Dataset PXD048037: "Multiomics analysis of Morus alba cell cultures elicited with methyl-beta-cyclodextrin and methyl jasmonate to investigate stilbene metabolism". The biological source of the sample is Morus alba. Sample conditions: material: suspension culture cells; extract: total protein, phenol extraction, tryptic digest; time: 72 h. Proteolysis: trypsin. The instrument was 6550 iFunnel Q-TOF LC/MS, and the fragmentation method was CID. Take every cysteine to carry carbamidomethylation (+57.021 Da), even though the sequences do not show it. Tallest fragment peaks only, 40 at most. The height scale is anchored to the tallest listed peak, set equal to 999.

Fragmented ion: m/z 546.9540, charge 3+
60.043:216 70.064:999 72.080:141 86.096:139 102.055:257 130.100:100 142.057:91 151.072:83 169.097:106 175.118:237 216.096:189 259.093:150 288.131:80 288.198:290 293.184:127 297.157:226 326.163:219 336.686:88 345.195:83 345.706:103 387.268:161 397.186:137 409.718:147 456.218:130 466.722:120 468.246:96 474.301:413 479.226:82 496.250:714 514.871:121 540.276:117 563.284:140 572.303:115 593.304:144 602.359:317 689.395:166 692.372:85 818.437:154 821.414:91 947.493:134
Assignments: y1 = 175.118 | y2 = 288.198 | y3 = 387.268 | y4 = 474.301 | y5 = 602.359 | y6 = 689.395 | y6^2 = 345.195 | y7 = 818.437 | y7^2 = 409.718 | y8 = 947.493 | y10^2 = 572.303 | b2 = 169.097 | b4 = 397.186 | b5 = 496.250 | b6 = 593.304 | b7 = 692.372 | b8 = 821.414 | y6-NH3^2 = 336.686 | b5-NH3 = 479.226 | internal SQ = 216.096 | internal EE = 259.093 | imm(P) = 70.064 | imm(V) = 72.080 | imm(L/I) = 86.096 | imm(E) = 102.055
Proposed sequence: APNNVPVEESQSVIR (confident, 99%)
Formula: C69H115N21O25; Error: +1.8 ppm; Intensity explained: 74%; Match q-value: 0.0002; Precursor neutral mass: 1637.840 Da